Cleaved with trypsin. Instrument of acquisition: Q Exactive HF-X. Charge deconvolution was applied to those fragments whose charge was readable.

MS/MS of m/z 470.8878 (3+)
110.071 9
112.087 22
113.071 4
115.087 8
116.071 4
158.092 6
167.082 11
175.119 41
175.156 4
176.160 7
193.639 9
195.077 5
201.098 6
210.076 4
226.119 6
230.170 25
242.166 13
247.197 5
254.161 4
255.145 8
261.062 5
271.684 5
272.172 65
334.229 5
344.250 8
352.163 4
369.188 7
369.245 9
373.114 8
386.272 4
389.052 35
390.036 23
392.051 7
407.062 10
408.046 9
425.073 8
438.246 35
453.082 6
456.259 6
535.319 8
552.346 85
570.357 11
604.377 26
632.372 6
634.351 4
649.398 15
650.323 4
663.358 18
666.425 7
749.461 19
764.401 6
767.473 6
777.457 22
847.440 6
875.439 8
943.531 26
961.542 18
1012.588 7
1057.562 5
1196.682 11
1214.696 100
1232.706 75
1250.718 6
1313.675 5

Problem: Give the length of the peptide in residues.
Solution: Its length is 9 residues.

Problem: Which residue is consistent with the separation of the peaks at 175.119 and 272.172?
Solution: The residue matching the gap of 97.053 is proline (P), residue mass 97.053.

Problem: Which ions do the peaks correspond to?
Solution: 175.119 [y1 +R]; 272.172 [y2 +P]; 386.272 [b1 +(+229.16)-R]; 193.639 [b1++]; 242.166 [b2++ +P]; 650.323 [b3 +S(+79.97)]; 875.439 [b5 +PQ]; 158.092 [y1-NH3]; 254.161 [y2-H2O]; 255.145 [y2-NH3]; 438.246 [y4-H3PO4]; 663.358 [y6-H3PO4]; 552.346 [b3-H3PO4]; 649.398 [b4-H3PO4]; 777.457 [b5-H3PO4]; 847.440 [a5]; 112.087 [imm R-NH3]; 230.170 [whole tag]

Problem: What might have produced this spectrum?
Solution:
- (+229.16)-RPS(+79.97)PQPS(+79.97)PR (0.99)

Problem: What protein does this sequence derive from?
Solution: Serine/arginine repetitive matrix protein 2 (SRRM2, Q9UQ35), residues 2700 to 2708.

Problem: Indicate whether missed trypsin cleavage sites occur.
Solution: It has none.

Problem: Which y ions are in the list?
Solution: y1 and y2.